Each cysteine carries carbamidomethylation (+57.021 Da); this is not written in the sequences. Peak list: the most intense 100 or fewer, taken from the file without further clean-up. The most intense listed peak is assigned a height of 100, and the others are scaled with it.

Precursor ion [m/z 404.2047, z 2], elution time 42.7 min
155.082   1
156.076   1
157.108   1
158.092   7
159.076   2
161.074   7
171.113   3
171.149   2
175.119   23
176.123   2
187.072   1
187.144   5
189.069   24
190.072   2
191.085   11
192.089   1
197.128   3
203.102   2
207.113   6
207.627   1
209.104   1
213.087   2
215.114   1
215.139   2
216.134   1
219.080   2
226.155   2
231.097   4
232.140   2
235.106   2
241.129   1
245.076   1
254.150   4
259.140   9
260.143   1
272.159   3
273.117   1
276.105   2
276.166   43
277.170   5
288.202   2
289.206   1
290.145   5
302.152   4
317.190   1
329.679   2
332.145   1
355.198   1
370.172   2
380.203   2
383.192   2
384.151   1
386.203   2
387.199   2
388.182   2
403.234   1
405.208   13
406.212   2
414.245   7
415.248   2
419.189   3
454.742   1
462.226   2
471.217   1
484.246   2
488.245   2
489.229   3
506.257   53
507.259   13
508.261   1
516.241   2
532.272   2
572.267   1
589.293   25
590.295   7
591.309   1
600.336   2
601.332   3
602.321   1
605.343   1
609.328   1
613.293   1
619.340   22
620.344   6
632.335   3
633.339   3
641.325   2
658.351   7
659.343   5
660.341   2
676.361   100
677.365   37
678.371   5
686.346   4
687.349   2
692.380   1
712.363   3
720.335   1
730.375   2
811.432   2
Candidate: MGLTETR (confidence 99%)
PTMs: none
Elemental formula: C32H58N10O12S
Precursor error: -1.0 ppm
Explained intensity: 71%
Bond coverage: 5 of 6
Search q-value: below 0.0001
From protein: Enoyl-CoA hydratase/isomerase family protein (SPO2787, Q5LPR2)
Protein positions: 132-138
Neutral mass: 806.395 Da
Peak annotations: 157.108 = y1-H2O; 158.092 = y1-NH3; 161.074 = a2; 171.113 = int. GL; 175.119 = y1; 176.123 = y1 isotope; 187.144 = int. LT-CO; 189.069 = b2; 190.072 = b2 isotope; 197.128 = int. LT-H2O; 203.102 = int. TE-CO; 213.087 = int. TE-H2O; 215.139 = int. LT; 231.097 = int. TE; 254.150 = int. GLT-H2O; 259.140 = y2-NH3; 260.143 = y2-NH3 isotope; 272.159 = int. GLT; 276.166 = y2; 277.170 = y2 isotope; 302.152 = b3; 329.679 = y6-H2O++; 332.145 = int. TET; 387.199 = y3-H2O; 388.182 = y3-NH3; 488.245 = y4-H2O; 489.229 = y4-NH3; 506.257 = y4; 507.259 = y4 isotope; 508.261 = y4 2nd isotope; 601.332 = y5-H2O; 619.340 = y5; 620.344 = y5 isotope; 658.351 = y6-H2O; 676.361 = y6; 677.365 = y6 isotope; 678.371 = y6 2nd isotope

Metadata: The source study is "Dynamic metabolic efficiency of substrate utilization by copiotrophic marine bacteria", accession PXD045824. The study covers Alteromonas macleodii and Ruegeria pomeroyi DSS-3. Recorded for this sample: strain: DSS-3; material: cells; medium: acetate. The digest was prepared with trypsin. The peptides were measured on Orbitrap Fusion.